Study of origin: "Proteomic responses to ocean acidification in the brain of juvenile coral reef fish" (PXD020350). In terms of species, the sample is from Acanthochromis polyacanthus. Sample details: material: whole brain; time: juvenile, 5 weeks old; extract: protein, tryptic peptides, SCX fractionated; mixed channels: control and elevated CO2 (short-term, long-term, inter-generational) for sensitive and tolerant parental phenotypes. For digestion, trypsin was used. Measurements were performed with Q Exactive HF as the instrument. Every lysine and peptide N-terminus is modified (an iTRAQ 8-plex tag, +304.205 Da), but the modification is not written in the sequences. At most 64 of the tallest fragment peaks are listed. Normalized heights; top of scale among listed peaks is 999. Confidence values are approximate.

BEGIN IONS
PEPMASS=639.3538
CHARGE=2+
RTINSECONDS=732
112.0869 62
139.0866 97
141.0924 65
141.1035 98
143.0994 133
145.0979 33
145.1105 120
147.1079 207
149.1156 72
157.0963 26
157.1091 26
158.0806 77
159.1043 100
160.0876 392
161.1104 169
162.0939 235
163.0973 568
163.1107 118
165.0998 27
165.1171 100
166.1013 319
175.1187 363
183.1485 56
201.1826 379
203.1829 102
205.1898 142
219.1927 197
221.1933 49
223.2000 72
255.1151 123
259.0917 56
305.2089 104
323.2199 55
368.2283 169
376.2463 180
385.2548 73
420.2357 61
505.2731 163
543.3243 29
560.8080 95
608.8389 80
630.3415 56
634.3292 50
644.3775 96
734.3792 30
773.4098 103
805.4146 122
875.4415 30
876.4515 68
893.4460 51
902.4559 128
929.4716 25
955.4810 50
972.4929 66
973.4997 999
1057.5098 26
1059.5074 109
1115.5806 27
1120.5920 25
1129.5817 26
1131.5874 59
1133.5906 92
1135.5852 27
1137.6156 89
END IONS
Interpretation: AEETGTPIR
Match probability: 99%
Formula: C47[13C]7H92N15[15N]O19; Theoretical neutral mass: 1276.6930 Da; Mass error: +0.0 ppm; Backbone bonds with an ion: 6 of 8; Residues the ladder does not order: G5-T6, P7-I8
Ions assigned:
mz,ion
175.1187,y1
376.2463,b1
368.2283,y3-NH3
902.4559,y8
773.4098,y7
644.3775,y6
385.2548,y3
972.4929,b7-H2O
112.0869,Imm-R-NH3
630.3415,p-H2O(2+)
893.4460,b6
634.3292,b3
875.4415,b6-H2O
543.3243,y5
157.1091,y1-H2O